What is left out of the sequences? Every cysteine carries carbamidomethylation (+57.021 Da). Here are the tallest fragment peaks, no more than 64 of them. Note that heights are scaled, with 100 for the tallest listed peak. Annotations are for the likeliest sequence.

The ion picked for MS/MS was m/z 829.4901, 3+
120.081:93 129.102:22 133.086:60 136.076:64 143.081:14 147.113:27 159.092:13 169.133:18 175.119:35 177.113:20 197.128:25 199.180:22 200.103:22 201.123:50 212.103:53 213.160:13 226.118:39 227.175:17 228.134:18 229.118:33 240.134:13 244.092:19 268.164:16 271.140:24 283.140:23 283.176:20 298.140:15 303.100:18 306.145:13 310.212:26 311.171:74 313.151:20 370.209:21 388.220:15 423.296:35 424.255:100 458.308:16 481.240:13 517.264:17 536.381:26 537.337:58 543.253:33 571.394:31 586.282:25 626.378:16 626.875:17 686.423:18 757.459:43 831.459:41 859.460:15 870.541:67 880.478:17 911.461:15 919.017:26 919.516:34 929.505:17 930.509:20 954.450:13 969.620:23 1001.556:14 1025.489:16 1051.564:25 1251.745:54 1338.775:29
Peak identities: 175.119: y(1) +R, 458.308: y(4) +GLI, 571.394: y(5) +L, 686.423: y(6) +D, 757.459: y(7) +A, 870.541: y(8) +I, 969.620: y(9) +V, 1251.745: y(12) +PNA, 626.378: y(12)^2, 1338.775: y(13) +S, 919.017: y(18)^2, 212.103: b(2) +(+43.01)-AP, 311.171: b(3) +V, 424.255: b(4) +I, 537.337: b(5) +I, 283.176: a(3), 283.140: internal PNA, 310.212: internal PVI, 313.151: internal PQS, 423.296: internal PVII, 536.381: internal PVIII, 586.282: internal PQSSVS, 626.875: y(12)^2+i, 919.516: y(18)^2+i
Proposed sequence: (+43.01)-APVIIIPQSSVSPNAVIADLGLIR (prob. 0.90)
Modifications: carbamylation on the N-terminus
Mass error: +8.7 ppm
Intensity explained: 47%
Bonds covered: 14 of 23
Residues whose order the peaks leave open: A1-P2, P7-V11, P13-A15, G21-I23

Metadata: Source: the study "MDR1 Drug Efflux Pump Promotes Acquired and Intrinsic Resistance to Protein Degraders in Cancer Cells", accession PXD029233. Organism(s): Homo sapiens. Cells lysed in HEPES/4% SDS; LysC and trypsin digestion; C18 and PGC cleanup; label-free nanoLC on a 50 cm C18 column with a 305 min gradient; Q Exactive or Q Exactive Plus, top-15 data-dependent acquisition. The sample: strain: SUM159; material: cancer cells; resistance: MZ1-resistant; extract: total proteome. Protease used: trypsin. The peptide ions were fragmented by HCD.